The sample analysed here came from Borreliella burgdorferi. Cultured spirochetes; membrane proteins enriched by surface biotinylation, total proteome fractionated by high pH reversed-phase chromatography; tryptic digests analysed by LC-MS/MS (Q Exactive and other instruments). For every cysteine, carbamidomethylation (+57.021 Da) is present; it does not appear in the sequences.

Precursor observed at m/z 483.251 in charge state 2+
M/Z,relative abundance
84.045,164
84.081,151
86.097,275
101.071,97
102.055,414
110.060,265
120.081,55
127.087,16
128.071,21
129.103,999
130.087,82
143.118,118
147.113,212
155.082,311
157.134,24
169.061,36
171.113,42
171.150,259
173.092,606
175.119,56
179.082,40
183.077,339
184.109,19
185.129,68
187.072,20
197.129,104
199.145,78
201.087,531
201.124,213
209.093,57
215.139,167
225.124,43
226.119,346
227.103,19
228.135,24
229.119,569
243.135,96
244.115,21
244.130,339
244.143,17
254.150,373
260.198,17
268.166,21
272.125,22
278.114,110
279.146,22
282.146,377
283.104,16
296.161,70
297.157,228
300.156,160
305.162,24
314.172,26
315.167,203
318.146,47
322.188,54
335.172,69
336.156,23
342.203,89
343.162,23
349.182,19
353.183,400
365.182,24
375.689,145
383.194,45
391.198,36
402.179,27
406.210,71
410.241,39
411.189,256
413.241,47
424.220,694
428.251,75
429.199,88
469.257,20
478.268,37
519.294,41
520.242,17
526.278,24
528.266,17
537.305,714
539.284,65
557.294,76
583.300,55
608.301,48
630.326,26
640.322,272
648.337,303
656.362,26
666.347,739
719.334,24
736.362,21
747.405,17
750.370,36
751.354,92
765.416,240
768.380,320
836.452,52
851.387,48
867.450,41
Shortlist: {"(ac)-SADIGYGIK": 0.98}
Modifications: acetylation on the N-terminus | Molecular formula: C43H68N10O15 | Intensity explained: 36% | Measured neutral mass: 964.487 Da | Order not fixed by the main ion series: D3-I4, G5-G7
Fragment annotation: imm K-17 at 84.08 | imm L/I at 86.10 | a1 at 102.06 | y1-18 at 129.10 | y1-17 at 130.09 | y1 at 147.11 | a2 at 173.09 | b2-18 at 183.08 | b2 at 201.09 | y2 at 260.20 | internal GYG at 278.11 | internal ADI at 300.16 | internal IGYG at 391.20 | b4-18 at 411.19 | b4 at 429.20 | y5 at 537.31 | y7-18 at 747.41 | y7 at 765.42 | y8 at 836.45